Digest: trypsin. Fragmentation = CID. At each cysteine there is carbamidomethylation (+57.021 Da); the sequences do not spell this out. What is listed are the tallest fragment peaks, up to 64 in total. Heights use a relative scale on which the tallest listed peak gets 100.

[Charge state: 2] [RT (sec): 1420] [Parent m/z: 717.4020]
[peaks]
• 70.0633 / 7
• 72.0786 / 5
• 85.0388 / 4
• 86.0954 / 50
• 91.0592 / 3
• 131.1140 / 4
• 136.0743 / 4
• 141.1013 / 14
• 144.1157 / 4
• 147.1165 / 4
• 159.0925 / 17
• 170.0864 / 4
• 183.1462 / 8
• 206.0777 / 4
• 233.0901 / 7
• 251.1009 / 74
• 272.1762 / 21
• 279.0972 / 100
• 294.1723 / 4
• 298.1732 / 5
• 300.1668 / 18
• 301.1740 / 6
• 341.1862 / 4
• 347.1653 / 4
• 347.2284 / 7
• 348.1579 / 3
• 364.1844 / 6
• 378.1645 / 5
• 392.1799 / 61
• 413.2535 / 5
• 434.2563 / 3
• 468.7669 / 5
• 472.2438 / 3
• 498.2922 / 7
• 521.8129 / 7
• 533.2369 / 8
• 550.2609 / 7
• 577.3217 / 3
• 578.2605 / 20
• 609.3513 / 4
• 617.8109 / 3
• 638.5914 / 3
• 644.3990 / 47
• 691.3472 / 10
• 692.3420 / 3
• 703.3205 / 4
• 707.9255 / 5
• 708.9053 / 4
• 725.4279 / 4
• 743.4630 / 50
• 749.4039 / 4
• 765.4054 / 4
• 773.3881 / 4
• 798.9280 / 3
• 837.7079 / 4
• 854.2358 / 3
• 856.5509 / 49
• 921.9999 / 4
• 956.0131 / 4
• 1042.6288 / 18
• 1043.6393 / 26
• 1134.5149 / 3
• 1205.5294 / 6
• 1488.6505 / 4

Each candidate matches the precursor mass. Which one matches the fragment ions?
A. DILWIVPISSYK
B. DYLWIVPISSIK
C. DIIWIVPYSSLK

B. Ion types: b and y; matched: 0 for A, 11 for B and 2 for C.

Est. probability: 99%
Peak assignments:
b2	279.0972
a2	251.1009
b3	392.1799
imm. L/I	86.0954
y7	743.4630
y8	856.5509
y6	644.3990
b4	578.2605
y9	1042.6288
imm. W	159.0925
b5	691.3472
y3	347.2284
y9^2+	521.8129
imm. P	70.0633
PISSI internal	498.2922
a3	364.1844
imm. V	72.0786
LWI internal	413.2535
PIS internal	298.1732
imm. Y	136.0743
parent-17^2+	708.9053
y4	434.2563